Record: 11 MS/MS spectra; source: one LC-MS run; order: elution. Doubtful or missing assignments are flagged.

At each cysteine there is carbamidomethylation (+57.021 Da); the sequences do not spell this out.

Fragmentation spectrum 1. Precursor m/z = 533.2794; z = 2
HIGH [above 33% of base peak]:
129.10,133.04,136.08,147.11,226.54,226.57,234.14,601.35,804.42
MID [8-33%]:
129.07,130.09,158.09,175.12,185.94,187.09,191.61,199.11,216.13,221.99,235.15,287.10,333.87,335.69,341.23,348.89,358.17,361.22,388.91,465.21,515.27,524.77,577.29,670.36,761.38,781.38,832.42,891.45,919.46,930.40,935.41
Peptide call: RLAPYCASK [near certain]
Residues the ladder does not order: R1-A3, P4-Y5
Fragment annotation: 147.11 is y1 | 234.14 is y2 | 465.21 is y4 | 341.23 is b3 | 601.35 is b5 | 761.38 is b6 | 832.42 is b7 | 919.46 is b8 | 129.10 is y1-H2O | 130.09 is y1-NH3 | 216.13 is y2-H2O | 891.45 is y8-H2O | 804.42 is a7 | 524.77 is precursor-NH3^2+ | 133.04 is imm(C(cam)) | 136.08 is imm(Y)

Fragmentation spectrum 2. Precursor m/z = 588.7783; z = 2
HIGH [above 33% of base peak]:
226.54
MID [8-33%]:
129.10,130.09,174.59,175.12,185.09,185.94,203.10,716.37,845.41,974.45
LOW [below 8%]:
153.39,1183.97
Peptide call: TTEENNALER [very likely]
Residues the ladder does not order: N5-E9
Fragment annotation: 175.12 is y1 | 716.37 is y6 | 845.41 is y7 | 974.45 is y8 | 203.10 is b2 | 185.09 is b2-H2O

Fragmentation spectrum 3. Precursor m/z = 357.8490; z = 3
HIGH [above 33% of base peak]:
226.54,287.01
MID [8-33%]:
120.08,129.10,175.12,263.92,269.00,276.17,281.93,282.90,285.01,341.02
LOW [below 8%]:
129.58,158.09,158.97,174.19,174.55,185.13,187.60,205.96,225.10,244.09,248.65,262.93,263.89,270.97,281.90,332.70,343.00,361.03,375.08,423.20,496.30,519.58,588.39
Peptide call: KMFEIM(ox)TR [very likely]
Residues the ladder does not order: K1-I5
Fragment annotation: 175.12 is y1 | 276.17 is y2 | 423.20 is y3 | 158.09 is y1-NH3 | 129.58 is y2-H2O^2+ | 120.08 is imm(F)

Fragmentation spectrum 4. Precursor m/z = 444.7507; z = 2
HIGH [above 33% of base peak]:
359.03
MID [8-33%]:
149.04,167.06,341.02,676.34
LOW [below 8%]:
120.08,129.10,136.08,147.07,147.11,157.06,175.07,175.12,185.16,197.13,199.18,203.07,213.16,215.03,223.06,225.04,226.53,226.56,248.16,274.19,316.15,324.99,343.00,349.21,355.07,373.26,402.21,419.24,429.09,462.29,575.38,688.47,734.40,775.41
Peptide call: IVGAEPFR [very likely]
Residues the ladder does not order: G3-E5, P6-F7
Fragment annotation: 175.12 is y1 | 419.24 is y3 | 676.34 is y6 | 775.41 is y7 | 213.16 is b2 | 402.21 is y3-NH3 | 185.16 is a2 | 120.08 is imm(F)

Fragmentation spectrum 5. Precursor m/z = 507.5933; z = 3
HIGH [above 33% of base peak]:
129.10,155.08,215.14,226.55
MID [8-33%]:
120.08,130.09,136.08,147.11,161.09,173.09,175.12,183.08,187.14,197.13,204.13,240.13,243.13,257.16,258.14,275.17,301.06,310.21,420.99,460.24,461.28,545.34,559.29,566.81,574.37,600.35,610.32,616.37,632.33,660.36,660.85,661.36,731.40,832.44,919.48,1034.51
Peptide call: EATSCDLKELVQK [near certain]
Residues the ladder does not order: E1-A2, C5-K8, E9-V11
Fragment annotation: 147.11 is y1 | 275.17 is y2 | 616.37 is y5 | 566.81 is y9^2+ | 610.32 is y10^2+ | 660.85 is y11^2+ | 129.10 is y1-H2O | 130.09 is y1-NH3 | 257.16 is y2-H2O | 258.14 is y2-NH3 | 183.08 is b2-H2O | 173.09 is a2 | 661.36 is y11^2+ iso1

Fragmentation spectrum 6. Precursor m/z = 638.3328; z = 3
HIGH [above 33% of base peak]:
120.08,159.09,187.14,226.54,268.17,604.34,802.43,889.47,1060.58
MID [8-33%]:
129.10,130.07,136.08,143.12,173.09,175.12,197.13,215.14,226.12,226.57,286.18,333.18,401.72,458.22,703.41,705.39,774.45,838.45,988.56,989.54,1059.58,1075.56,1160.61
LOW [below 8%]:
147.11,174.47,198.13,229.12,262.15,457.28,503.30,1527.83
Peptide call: NKITFFSWSPDDSKIK [very likely]
Residues the ladder does not order: N1-T4, F6-S7, D11-I15
Fragment annotation: 147.11 is y1 | 705.39 is y6 | 802.43 is y7 | 401.72 is y7^2+ | 889.47 is y8 | 1075.56 is y9 | 457.28 is b4 | 604.34 is b5 | 838.45 is b7 | 129.10 is y1-H2O | 226.12 is b2-NH3 | 120.08 is imm(F) | 159.09 is imm(W)
Looks chimeric with: ITAVDAVTAVASR/2 at m/z 637.36, with 175.12 is y1 | 215.14 is b2 | 286.18 is b3 | 503.30 is y5 | 774.45 is y8 | 1059.58 is y11

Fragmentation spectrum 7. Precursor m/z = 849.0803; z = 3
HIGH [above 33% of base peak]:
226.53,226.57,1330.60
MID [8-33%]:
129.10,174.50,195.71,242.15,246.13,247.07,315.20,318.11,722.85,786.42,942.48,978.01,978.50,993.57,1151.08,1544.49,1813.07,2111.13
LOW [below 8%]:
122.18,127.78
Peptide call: MDACIAAAGILKPHTDCLEYPAK [very likely]
Residues the ladder does not order: M1-D2, C4-I5, A7-K12, P13-Y20, P21-K23
Fragment annotation: 315.20 is y3 | 1330.60 is y11 | 942.48 is y17^2+ | 978.01 is y18^2+ | 247.07 is b2 | 318.11 is b3 | 129.10 is y1-H2O | 242.15 is int(AGI)

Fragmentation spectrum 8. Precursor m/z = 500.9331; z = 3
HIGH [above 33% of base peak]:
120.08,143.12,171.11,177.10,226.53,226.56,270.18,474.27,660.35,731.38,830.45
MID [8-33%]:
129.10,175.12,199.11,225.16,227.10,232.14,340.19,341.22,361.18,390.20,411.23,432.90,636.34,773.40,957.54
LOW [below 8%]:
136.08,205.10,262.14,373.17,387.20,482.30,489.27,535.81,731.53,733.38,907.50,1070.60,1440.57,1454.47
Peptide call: GFPEIALHFVQDK [near certain]
Residues the ladder does not order: G1-F2, P3-E4, I5-L7, D12-K13
Fragment annotation: 262.14 is y2 | 390.20 is y3 | 489.27 is y4 | 636.34 is y5 | 773.40 is y6 | 387.20 is y6^2+ | 1070.60 is y9 | 535.81 is y9^2+ | 432.90 is y11^3+ | 205.10 is b2 | 129.10 is y1-H2O | 373.17 is y3-NH3 | 177.10 is a2 | 340.19 is int(PEI) | 411.23 is int(PEIA) | 120.08 is imm(F)
Looks chimeric with: GLVAWLEGR/2 at m/z 500.78, with 171.11 is b2 | 175.12 is y1 | 232.14 is y2 | 270.18 is b3 | 341.22 is b4 | 361.18 is y3 | 474.27 is y4 | 660.35 is y5 | 731.38 is y6 | 830.45 is y7

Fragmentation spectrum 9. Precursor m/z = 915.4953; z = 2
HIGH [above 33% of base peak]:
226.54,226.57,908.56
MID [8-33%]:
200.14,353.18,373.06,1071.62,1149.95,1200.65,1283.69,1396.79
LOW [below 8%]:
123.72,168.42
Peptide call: QVAALM(ox)EYPPLVDLVR [toss-up]
Fragment annotation: 908.56 is y8 | 1071.62 is y9 | 1200.65 is y10 | 353.18 is b4-NH3 | 200.14 is a2

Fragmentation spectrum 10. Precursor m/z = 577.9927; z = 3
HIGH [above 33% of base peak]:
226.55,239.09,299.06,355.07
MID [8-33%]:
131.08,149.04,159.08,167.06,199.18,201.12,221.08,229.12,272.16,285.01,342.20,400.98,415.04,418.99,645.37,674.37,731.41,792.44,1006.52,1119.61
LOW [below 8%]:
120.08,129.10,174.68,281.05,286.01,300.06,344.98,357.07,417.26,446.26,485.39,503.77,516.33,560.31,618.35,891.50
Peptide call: SAILDIIDVFEVNRK [very likely]; else SAILDILDVFEVNRK [long shot]
Mass alone cannot separate the I and L versions.
Residues the ladder does not order: S1-A2, D5-I6, N13-K15
Fragment annotation for the first candidate: 417.26 is y3 | 516.33 is y4 | 645.37 is y5 | 792.44 is y6 | 891.50 is y7 | 446.26 is y7^2+ | 1006.52 is y8 | 503.77 is y8^2+ | 1119.61 is y9 | 560.31 is y9^2+ | 674.37 is y11^2+ | 159.08 is b2 | 272.16 is b3 | 129.10 is y1-H2O | 131.08 is a2 | 342.20 is int(ILD) | 120.08 is imm(F)

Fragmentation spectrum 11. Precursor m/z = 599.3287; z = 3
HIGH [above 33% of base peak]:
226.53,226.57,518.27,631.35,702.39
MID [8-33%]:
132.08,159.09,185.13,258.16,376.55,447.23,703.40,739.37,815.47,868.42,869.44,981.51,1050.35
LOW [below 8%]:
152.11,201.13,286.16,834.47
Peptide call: WVGGPEIELIAIATNGR [near certain]
Residues the ladder does not order: W1-V2, G3-I7, T14-R17
Fragment annotation: 447.23 is y4 | 518.27 is y5 | 631.35 is y6 | 702.39 is y7 | 815.47 is y8 | 286.16 is b2 | 739.37 is b7 | 868.42 is b8 | 981.51 is b9 | 258.16 is a2 | 185.13 is int(IA) | 159.09 is imm(W)

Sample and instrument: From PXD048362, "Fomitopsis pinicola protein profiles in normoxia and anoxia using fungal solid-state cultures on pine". Material from Fomitopsis pinicola was analysed. Shotgun proteomics compared the brown-rot fungus Fomitopsis pinicola grown in solid-state culture on pine wood under normoxia (air) and anoxia (nitrogen). The aim was to characterise the molecular changes, including wood-degrading enzymes, induced by each atmosphere. Protease: trypsin. Data acquired on Orbitrap Exploris 480.